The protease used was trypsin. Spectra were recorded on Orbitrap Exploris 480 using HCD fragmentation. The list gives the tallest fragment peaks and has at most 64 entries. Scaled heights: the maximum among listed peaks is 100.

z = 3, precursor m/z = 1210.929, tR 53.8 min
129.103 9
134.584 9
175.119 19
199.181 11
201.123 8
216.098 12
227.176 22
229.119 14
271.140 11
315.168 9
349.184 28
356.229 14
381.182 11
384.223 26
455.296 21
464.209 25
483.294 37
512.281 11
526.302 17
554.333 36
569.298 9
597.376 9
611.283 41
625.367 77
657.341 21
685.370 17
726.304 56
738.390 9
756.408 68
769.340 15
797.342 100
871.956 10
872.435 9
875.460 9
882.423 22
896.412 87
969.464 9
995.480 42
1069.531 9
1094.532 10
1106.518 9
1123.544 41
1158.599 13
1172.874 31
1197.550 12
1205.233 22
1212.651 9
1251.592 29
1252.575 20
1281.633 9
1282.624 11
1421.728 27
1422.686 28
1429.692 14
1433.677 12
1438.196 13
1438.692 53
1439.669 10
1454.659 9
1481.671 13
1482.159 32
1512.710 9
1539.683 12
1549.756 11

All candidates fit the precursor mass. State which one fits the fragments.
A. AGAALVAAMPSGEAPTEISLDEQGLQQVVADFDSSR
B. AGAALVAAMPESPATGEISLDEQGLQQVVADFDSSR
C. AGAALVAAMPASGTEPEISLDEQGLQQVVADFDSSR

B, AGAALVAAMPESPATGEISLDEQGLQQVVADFDSSR. Matches among the b and y ions: 19 for A, 21 for B and 19 for C.

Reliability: 99%
Fragment matches:
| m/z | ion |
|---|---|
| 175.119 | y(1) |
| 349.184 | y(3) |
| 464.209 | y(4) |
| 611.283 | y(5) |
| 726.304 | y(6) |
| 797.342 | y(7) |
| 896.412 | y(8) |
| 995.480 | y(9) |
| 1123.544 | y(10) |
| 1251.592 | y(11) |
| 1421.728 | y(13) |
| 1549.756 | y(14) |
| 1281.633 | y(24)^2+ |
| 1438.196 | y(27)^2+ |
| 271.140 | b(4) |
| 384.223 | b(5) |
| 483.294 | b(6) |
| 554.333 | b(7) |
| 625.367 | b(8) |
| 756.408 | b(9) |
| 1069.531 | b(12) |
| 1106.518 | y(10)-NH3 |
| 1429.692 | y(27)-NH3^2+ |
| 738.390 | b(9)-H2O |
| 356.229 | a(5) |
| 455.296 | a(6) |
| 597.376 | a(8) |
| 1205.233 | prec-NH3^3+ |
| 201.123 | IS internal |
| 229.119 | LD internal |